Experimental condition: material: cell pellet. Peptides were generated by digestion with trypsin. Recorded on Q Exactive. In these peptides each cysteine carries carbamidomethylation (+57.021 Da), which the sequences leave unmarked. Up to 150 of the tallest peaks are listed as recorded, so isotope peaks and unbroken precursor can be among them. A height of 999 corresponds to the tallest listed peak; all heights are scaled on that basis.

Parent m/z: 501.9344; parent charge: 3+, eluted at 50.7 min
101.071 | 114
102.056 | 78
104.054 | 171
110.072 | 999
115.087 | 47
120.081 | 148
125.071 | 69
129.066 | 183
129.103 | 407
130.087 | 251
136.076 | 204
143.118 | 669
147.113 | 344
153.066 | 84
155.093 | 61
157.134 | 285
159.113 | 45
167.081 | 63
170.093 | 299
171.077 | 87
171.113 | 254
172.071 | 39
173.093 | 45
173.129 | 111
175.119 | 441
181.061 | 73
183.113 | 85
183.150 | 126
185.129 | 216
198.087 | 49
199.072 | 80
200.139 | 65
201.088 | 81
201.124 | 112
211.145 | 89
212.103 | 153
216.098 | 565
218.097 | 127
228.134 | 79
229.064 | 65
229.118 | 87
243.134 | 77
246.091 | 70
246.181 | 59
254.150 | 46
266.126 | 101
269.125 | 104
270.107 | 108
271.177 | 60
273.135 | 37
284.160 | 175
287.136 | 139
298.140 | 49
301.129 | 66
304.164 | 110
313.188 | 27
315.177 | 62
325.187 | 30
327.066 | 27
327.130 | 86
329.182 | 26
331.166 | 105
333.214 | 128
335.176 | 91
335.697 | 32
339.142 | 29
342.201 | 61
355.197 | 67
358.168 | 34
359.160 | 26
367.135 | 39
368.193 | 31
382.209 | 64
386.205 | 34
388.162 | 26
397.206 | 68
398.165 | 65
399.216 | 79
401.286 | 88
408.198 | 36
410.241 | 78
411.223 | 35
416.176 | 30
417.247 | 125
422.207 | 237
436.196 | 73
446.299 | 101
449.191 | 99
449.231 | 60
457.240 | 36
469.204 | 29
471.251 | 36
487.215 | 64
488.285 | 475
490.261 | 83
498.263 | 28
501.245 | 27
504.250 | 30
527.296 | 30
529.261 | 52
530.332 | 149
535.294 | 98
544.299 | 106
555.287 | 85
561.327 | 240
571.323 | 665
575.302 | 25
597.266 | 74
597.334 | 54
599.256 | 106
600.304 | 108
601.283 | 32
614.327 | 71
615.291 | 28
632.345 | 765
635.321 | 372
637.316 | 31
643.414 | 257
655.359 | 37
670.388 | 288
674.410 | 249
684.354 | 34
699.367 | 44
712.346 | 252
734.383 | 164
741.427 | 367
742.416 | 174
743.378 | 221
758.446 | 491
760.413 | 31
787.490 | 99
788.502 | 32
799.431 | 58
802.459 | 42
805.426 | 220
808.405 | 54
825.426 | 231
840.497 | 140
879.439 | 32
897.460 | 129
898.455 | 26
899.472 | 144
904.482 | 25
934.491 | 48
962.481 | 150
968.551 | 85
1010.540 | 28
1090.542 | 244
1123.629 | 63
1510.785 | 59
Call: IAESAGAVAVM(ox)ALER
Est. probability: 99%
Modifications: oxidation on M11; Formula: C63H110N18O22S; Theoretical neutral mass: 1502.7763 Da; Error: +3.4 ppm; Bonds covered: 10 of 14; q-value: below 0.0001; From protein: Pyridoxal 5'-phosphate synthase subunit PdxS (pdxS, A0A0B7GZH6); Residues: 27-41; Stretches of unproven order: I1-A2, E3-G6
Fragment assignments: 175.12 -> y1, 304.16 -> y2, 417.25 -> y3, 488.29 -> y4, 635.32 -> y5, 734.38 -> y6, 805.43 -> y7, 185.13 -> b2, 529.26 -> b6, 600.30 -> b7, 699.37 -> b8, 287.14 -> y2-17, 571.32 -> y5-64, 670.39 -> y6-64, 741.43 -> y7-64, 840.50 -> y8-64, 968.55 -> y10-64, 157.13 -> a2, 102.06 -> immonium E, 104.05 -> immonium M
Probable co-eluting peptide: TNILDISVK, charge 2, m/z 501.80; its peaks: 147.11 -> y1, 216.10 -> b2, 246.18 -> y2, 329.18 -> b3, 333.21 -> y3, 446.30 -> y4, 561.33 -> y5, 674.41 -> y6, 787.49 -> y7